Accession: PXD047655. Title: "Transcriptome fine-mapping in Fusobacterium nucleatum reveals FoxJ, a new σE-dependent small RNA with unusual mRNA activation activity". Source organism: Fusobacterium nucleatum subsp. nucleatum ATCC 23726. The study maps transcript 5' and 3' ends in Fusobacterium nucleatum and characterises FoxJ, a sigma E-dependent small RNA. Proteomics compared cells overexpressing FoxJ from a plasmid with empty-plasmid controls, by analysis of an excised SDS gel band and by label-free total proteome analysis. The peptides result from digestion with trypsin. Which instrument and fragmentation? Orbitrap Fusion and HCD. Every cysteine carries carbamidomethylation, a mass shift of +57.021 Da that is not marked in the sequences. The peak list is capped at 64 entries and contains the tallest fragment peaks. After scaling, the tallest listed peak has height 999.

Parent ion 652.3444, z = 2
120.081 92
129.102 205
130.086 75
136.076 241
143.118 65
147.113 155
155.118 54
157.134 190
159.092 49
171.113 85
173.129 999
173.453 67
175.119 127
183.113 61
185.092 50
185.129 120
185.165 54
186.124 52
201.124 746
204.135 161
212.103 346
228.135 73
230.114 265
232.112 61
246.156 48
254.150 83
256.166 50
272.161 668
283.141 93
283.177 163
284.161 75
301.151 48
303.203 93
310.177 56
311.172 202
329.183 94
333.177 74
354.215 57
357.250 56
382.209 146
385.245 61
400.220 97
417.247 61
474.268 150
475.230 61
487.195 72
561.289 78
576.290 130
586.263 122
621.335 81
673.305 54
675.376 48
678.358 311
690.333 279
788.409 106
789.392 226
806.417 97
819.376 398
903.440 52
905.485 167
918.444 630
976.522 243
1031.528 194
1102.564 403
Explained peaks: y1 175.119, y2 246.156, y5 576.290, y6 690.333, y7 819.376, y8 918.444, y9 1031.528, y10 1102.564, b2 201.124, b3 272.161, b4 385.245, y6-NH3 673.305, b2-H2O 183.113, b3-H2O 254.150, a2 173.129, a4 357.250, int. VA-CO 143.118, int. AI-CO 157.134, int. VA 171.113, int. AI 185.129, W immonium 159.092
Sequence: TVAIVENGSWAR as its M+1 isotope (90%)
Chemical formula: C57H91N17O18
Calculated monoisotopic mass: 1301.6728 Da
Matched intensity: 52%
Precursor neutral mass: 1302.674 Da (M+1 peak)
Order not fixed by the main ion series: T1-V2, G8-W10
Probable second peptide in the scan: GATVAVQGFGNVGK, charge 2, m/z 652.85; its peaks: y1 147.113, y2 204.135, b3 230.114, y3 303.203, b4 329.183, b5 400.220, y4 417.247, y5 474.268, y6 621.335, y7 678.358, y8 806.417, y9 905.485, y10 976.522